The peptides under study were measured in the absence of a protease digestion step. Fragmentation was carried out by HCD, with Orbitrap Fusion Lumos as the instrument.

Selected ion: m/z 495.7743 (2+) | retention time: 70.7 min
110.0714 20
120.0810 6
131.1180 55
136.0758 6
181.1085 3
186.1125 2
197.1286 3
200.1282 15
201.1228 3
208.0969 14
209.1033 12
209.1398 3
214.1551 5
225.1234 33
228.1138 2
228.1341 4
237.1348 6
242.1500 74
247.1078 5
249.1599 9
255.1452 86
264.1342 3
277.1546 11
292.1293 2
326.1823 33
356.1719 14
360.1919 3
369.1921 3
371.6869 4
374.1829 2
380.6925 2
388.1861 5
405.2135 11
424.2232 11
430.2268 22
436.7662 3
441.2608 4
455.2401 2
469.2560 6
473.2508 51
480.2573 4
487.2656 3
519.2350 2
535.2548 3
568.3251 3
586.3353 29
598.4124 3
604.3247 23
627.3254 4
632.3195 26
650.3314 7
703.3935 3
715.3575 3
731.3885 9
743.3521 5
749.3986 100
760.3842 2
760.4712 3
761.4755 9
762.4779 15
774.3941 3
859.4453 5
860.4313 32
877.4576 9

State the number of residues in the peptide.
8 residues in total.

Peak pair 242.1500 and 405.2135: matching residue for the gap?
The peaks are 163.0635 apart, matching tyrosine (Y) with residue mass 163.0633.

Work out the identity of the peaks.
m/z 255.1452: y2 +HV
m/z 326.1823: y3 +A
m/z 473.2508: y4 +F
m/z 586.3353: y5 +I
m/z 749.3986: y6 +Y
m/z 877.4576: y7 +Q
m/z 242.1500: b2 +LQ
m/z 405.2135: b3 +Y
m/z 237.1348: y2-18
m/z 455.2401: y4-18
m/z 860.4313: y7-17
m/z 225.1234: b2-17
m/z 388.1861: b3-17
m/z 214.1551: a2
m/z 487.2656: parent-17^2
m/z 181.1085: internal AH-28
m/z 209.1033: internal AH
m/z 249.1599: internal YI-28
m/z 264.1342: internal QY-28
m/z 277.1546: internal YI
m/z 292.1293: internal QY
m/z 356.1719: internal FAH
m/z 424.2232: internal YIF
m/z 469.2560: internal IFAH
m/z 110.0714: immonium H
m/z 120.0810: immonium F
m/z 136.0758: immonium Y

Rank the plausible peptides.
LQYIFAHV
Match confidence: 99%

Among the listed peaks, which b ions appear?
b2 and b3.